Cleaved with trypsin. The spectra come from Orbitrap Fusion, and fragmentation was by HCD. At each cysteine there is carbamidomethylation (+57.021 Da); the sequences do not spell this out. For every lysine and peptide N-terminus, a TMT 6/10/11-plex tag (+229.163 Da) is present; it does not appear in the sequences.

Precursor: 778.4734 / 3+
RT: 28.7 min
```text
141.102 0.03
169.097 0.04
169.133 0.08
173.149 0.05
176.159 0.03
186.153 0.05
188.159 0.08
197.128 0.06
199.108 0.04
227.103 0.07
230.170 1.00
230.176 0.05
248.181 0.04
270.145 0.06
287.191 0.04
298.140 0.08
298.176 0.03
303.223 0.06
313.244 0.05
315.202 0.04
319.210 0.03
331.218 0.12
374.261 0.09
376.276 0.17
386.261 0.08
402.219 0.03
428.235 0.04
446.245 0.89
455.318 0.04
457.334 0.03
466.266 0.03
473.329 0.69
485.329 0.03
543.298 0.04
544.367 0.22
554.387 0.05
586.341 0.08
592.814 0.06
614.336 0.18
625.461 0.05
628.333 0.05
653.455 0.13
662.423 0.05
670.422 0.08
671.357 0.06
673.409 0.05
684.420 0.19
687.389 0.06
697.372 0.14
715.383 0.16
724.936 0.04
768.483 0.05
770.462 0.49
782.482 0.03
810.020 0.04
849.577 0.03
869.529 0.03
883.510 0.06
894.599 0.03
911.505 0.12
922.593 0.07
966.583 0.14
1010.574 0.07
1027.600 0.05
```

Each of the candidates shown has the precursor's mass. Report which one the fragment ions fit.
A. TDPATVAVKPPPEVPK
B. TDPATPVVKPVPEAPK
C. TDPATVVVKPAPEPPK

Candidate B, TDPATPVVKPVPEAPK. Matched b and y ions: 8 for A, 18 for B and 8 for C.

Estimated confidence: 99%
Peak labels:
141.102: PA-CO internal
169.097: PA internal
169.133: PV-CO internal
197.128: PV internal
199.108: TP internal
227.103: PE internal
230.170: whole tag
270.145: PAT internal
298.140: PEA internal
298.176: TPV internal
303.223: a1
331.218: b1
376.276: y1
428.235: b2-H2O
446.245: b2
455.318: y2-H2O
457.334: VK internal
466.266: PATPV internal
473.329: y2
543.298: b3
544.367: y3
554.387: VKP internal
586.341: a4
614.336: b4
653.455: PVVK internal
662.423: y8 2+
673.409: y4
684.420: b9 2+
687.389: a5
697.372: b5-H2O
715.383: b5
770.462: y5
782.482: b11 2+
810.020: y11 2+
849.577: PVVKPV internal
869.529: y6
883.510: a7
911.505: b7
966.583: y7
1010.574: b8